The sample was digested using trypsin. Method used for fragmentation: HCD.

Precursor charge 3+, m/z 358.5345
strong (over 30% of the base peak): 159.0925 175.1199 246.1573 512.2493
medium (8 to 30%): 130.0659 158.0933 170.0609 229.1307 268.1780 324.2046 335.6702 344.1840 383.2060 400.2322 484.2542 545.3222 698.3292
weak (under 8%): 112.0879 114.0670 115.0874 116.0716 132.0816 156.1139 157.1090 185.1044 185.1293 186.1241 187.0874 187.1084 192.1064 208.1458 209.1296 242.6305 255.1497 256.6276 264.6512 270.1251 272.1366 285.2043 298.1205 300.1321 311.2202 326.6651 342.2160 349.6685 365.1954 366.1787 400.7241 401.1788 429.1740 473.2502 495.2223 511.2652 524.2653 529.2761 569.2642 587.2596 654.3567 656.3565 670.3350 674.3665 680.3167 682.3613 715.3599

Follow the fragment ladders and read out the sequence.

The precursor appears at m/z 358.5345 with charge 3+; its neutral mass is 1072.582 Da.

y series (read from the C-terminus; start 19.018, water plus a proton):
y1 175.1199: +156.1021 = R
y2 246.1573: +71.0374 = A
y4 545.3222: +299.1649 = possibly L/I + W (order not shown)
y5 674.3665: +129.0443 = E
From the last y ion up to MH+: 399.22 = a stretch that the mass alone does not identify

b ladder (N-terminus first), start = proton (1.007):
b2 285.2043: +284.1970 = possibly K + R (order not shown)
b3 400.2322: +115.0279 = D
b4 529.2761: +129.0439 = E
b5 715.3599: +186.0838 = W
Final b -> MH+ less water: 340.22 = a stretch that the mass alone does not identify

Across the two ladders, b 715.3599 to the complement of y 246.1573: 113.08 = L/I

Putting the steps together: <284.1970>DEWLAR. This is not a full sequence. L is written for L/I.

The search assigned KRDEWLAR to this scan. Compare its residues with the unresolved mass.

KR accounts for the 284.1970 gap (calc. 284.196).
Total: 1072.578 Da calculated, 1072.582 Da from the precursor.

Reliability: confident
Peaks accounted for: {"246.1573": "y2", "159.0925": "imm W", "175.1199": "y1", "512.2493": "b4-NH3", "383.2060": "b3-NH3", "698.3292": "b5-NH3", "545.3222": "y4", "268.1780": "b2-NH3", "229.1307": "y2-NH3", "158.0933": "y1-NH3", "400.2322": "b3", "529.2761": "b4", "272.1366": "int(RD)", "674.3665": "y5", "342.2160": "y3-NH3", "192.1064": "b3-NH3++", "473.2502": "y7++", "256.6276": "b4-NH3++", "349.6685": "b5-NH3++", "656.3565": "y5-H2O", "511.2652": "b4-H2O", "715.3599": "b5", "587.2596": "int(RDEW)", "185.1293": "int(LA)", "264.6512": "y4-NH3++", "112.0879": "imm R-NH3", "157.1090": "y1-H2O", "401.1788": "int(RDE)", "285.2043": "b2"}